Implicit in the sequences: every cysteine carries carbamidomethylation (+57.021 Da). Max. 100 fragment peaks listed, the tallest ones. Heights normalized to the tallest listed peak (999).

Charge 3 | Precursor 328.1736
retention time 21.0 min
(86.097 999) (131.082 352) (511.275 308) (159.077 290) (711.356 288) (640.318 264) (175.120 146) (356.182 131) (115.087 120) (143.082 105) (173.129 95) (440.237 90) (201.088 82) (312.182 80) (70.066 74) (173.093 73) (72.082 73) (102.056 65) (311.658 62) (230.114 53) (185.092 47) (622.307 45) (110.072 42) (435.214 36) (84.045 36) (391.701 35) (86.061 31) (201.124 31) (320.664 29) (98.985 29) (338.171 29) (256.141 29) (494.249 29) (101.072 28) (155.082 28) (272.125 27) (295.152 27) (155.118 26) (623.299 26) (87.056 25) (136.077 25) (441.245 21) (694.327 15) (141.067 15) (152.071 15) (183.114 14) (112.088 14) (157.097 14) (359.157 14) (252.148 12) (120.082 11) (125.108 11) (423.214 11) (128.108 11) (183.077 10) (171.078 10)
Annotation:
  84.045 Imm-E-H2O
  86.097 Imm-L/I
  101.072 Imm-Q
  102.056 Imm-E
  110.072 Imm-H
  112.088 Imm-R-NH3
  115.087 internal AA-CO
  131.082 internal SA-CO
  141.067 internal SA-H2O
  143.082 internal AA
  159.077 internal SA
  173.093 internal AE-CO
  173.129 a2
  175.120 y1
  183.077 internal AE-H2O
  183.114 b2-H2O
  201.088 internal AE
  201.124 b2
  230.114 internal SAA
  256.141 y4^2
  272.125 internal AAE
  295.152 y2-NH3
  311.658 y5-H2O^2
  312.182 y2
  320.664 y5^2
  356.182 y6^2
  359.157 internal SAAE
  391.701 y7^2
  423.214 y3-NH3
  435.214 y8^2
  440.237 y3
  494.249 y4-NH3
  511.275 y4
  622.307 y5-H2O
  640.318 y5
  694.327 y6-NH3
  711.356 y6
Ranking:
1. LSAAEAQHR: confident, 99%
Mods: none
Chemical formula: C40H67N15O14
Theoretical neutral mass: 981.4992 Da
Precursor error: -0.2 ppm
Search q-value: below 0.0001
Source protein: Complement component C1q receptor (Cd93, O89103)
Organism: Mus musculus

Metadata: Sample organism: Mus musculus. The sample: material: inferior vena cava tissue; time: postoperative day 7. The digest was prepared with trypsin. Tandem mass spectra were obtained on Q Exactive HF.